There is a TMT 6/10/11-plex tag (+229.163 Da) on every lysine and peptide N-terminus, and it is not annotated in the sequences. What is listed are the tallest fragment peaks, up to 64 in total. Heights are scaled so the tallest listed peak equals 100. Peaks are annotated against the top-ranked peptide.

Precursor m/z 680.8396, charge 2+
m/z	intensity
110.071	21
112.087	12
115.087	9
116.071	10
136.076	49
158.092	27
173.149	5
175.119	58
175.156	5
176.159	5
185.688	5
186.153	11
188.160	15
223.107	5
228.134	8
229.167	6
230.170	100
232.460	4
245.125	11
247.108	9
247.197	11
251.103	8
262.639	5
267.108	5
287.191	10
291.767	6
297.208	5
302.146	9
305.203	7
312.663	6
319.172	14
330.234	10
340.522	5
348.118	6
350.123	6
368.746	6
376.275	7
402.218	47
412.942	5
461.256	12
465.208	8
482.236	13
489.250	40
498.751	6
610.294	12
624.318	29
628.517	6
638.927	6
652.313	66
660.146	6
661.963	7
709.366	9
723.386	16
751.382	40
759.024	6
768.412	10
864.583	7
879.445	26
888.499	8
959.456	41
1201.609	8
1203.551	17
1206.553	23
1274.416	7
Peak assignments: 112.087 R-NH3 immonium, 136.076 Y immonium, 158.092 y(1)-NH3, 175.119 y(1), 223.107 internal-SY-CO, 228.134 internal-VQ, 230.170 intact tag, 245.125 y(2)-NH3, 251.103 internal-SY, 287.191 b(1), 302.146 y(3)-NH3, 319.172 y(3), 402.218 b(2), 461.256 a(3), 465.208 y(4)-NH3, 482.236 y(4), 489.250 b(3), 610.294 y(5), 624.318 a(4), 652.313 b(4), 709.366 y(6), 723.386 a(5), 751.382 b(5), 879.445 b(6), 959.456 y(8)
Sequence: GDSYVQYGSR
Conf.: 99%
Elemental formula: C56[13C]4H90N15[15N]O20
Monoisotopic mass: 1359.6622 Da
Protein: G3BP-like protein (KIW84_031958, A0A9D5AY48)
Residues: 453-462
Species: Pisum sativum
Precursor neutral mass: 1359.665 Da
Order taken from the database: G8-S9

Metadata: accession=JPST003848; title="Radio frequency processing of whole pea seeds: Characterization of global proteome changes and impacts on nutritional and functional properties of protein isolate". The specimen is from Lathyrus oleraceus subsp. oleraceus. Experimental condition: material: seed protein isolate. Protease for the digest: trypsin. Acquired on Q Exactive with HCD.